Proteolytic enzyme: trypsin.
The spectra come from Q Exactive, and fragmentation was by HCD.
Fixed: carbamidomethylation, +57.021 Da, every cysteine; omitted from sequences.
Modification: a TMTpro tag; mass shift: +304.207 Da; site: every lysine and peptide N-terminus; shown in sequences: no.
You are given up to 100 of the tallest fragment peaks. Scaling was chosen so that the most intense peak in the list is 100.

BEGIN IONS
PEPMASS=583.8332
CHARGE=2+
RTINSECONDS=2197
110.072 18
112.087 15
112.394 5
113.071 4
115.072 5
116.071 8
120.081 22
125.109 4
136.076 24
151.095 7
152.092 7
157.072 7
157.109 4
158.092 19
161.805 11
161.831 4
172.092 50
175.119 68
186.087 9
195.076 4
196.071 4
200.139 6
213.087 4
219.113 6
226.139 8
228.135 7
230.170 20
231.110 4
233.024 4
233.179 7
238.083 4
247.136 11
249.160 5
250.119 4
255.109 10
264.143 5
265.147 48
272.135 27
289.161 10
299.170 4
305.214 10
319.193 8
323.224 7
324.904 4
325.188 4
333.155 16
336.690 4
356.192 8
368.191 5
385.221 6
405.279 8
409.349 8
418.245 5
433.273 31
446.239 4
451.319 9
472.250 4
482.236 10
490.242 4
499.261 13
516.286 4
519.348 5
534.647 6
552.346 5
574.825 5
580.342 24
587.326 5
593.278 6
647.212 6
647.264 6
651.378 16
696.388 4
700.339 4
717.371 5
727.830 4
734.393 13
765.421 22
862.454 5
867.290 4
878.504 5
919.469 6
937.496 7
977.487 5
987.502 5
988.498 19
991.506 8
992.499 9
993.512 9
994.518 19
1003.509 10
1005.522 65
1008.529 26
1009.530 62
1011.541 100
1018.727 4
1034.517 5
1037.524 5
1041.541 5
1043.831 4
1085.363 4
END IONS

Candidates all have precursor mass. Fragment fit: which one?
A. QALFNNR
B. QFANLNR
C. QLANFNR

Answer: B

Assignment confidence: firm, 99%
Identified fragments: Imm-R-NH3 (112.09), Imm-F (120.08), y1-H2O (157.11), y1-NH3 (158.09), y1 (175.12), y2-NH3 (272.14), y2 (289.16), int(ANL) (299.17), intact tag (305.21), int(FAN) (333.16), y3-NH3 (385.22), a1 (405.28), b1 (433.27), int(FANL) (446.24), y4-NH3 (499.26), y4 (516.29), a2 (552.35), p-H2O 2+ (574.83), b2 (580.34), y5 (587.33), b3 (651.38), y6-NH3 (717.37), y6 (734.39), b4 (765.42), b5 (878.50)